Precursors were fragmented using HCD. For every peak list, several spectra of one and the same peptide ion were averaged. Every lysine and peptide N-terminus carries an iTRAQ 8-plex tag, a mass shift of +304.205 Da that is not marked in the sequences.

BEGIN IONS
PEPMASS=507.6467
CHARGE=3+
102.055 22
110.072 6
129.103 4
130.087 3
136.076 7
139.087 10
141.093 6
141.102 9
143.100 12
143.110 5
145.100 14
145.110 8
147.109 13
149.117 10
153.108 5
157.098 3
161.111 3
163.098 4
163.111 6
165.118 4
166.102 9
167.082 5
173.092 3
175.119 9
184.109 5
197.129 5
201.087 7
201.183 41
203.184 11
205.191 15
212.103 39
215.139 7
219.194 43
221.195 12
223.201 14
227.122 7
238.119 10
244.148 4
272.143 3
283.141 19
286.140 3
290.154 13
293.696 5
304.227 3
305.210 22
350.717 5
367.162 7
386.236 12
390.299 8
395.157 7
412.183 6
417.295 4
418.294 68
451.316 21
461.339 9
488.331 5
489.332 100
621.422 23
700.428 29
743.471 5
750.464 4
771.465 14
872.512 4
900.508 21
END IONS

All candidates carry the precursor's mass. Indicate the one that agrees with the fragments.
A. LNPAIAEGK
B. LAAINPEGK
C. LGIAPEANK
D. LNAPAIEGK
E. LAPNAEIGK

E

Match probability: 99%
Peaks accounted for: 102.055 (E immonium) | 283.141 (APN internal) | 305.210 (cleaved tag) | 390.299 (a1) | 412.183 (PNAE internal) | 418.294 (b1) | 451.316 (y1) | 461.339 (a2) | 489.332 (b2) | 621.422 (y3) | 700.428 (b4) | 743.471 (a5) | 750.464 (y4) | 771.465 (b5) | 872.512 (a6) | 900.508 (b6)